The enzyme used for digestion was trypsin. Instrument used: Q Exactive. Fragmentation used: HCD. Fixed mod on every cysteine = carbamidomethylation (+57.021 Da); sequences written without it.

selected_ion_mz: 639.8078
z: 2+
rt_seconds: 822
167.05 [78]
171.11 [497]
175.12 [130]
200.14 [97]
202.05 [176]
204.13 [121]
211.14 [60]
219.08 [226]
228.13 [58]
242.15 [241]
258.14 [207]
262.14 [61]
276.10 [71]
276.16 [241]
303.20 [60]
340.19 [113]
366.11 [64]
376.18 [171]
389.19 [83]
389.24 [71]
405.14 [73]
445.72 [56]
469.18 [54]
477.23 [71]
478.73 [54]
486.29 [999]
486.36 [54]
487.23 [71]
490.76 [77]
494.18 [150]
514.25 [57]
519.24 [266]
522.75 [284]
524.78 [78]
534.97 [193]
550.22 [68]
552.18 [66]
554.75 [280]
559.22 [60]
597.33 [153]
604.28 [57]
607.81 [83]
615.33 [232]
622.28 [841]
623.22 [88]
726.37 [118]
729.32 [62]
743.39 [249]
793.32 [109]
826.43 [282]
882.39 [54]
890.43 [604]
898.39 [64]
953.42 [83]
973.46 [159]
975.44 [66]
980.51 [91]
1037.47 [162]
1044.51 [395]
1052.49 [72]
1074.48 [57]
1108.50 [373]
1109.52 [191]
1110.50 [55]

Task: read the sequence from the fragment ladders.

The precursor ion (m/z 639.8078, charge 2+) has a neutral mass of 1277.601 Da.

Take water plus a proton (19.018) as the start and read the y series from the C-terminus:
y2 276.16: +257.14 = maybe E + K, or R + T; order not shown
y3 389.24: +113.08 = L/I
y4 486.29: +97.05 = P
y5 615.33: +129.04 = E
y6 743.39: +128.06 = Q
y7 890.43: +147.04 = M(+15.99)
y8 1037.47: +147.04 = M(+15.99)
y9 1108.50: +71.03 = A
From the last y ion to the intact peptide (MH+): 170.11 = maybe A + V, or G + L/I; order not shown

Start at 1.007 (a proton) and follow the b series from the N-terminus:
b2 171.11: +170.10 = maybe A + V, or G + L/I; order not shown
b3 242.15: +71.04 = A
b4 389.19: +147.04 = M(+15.99)
b(n) 793.32: +404.13 = a stretch that the mass alone does not identify

Partial sequence: {170.10}AM(+15.99)M(+15.99)QEPL{257.14}. Mass does not tell L from I, so L stands for either.

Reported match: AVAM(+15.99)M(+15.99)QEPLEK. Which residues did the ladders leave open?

170.10 = AV (calculated 170.106)
257.14 = EK (calculated 257.138)
The peptide's calculated mass is 1277.600 Da.

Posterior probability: 0.99
Fragment annotation: 171.11 -> b2 | 211.14 -> int. PL | 219.08 -> int. AM(+15.99) | 242.15 -> b3 | 258.14 -> y2-18 | 276.10 -> int. M(+15.99)Q | 276.16 -> y2 | 340.19 -> int. EPL | 366.11 -> int. AM(+15.99)M(+15.99) | 389.19 -> b4 | 389.24 -> y3 | 405.14 -> int. M(+15.99)QE | 445.72 -> y7^2+ | 486.29 -> y4 | 519.24 -> y8^2+ | 522.75 -> y9-64^2+ | 554.75 -> y9^2+ | 597.33 -> y5-18 | 604.28 -> y10^2+ | 607.81 -> prec-64^2+ | 615.33 -> y5 | 726.37 -> y6-17 | 729.32 -> b7-64 | 743.39 -> y6 | 793.32 -> b7 | 826.43 -> y7-64 | 890.43 -> y7 | 973.46 -> y8-64 | 1037.47 -> y8 | 1044.51 -> y9-64 | 1108.50 -> y9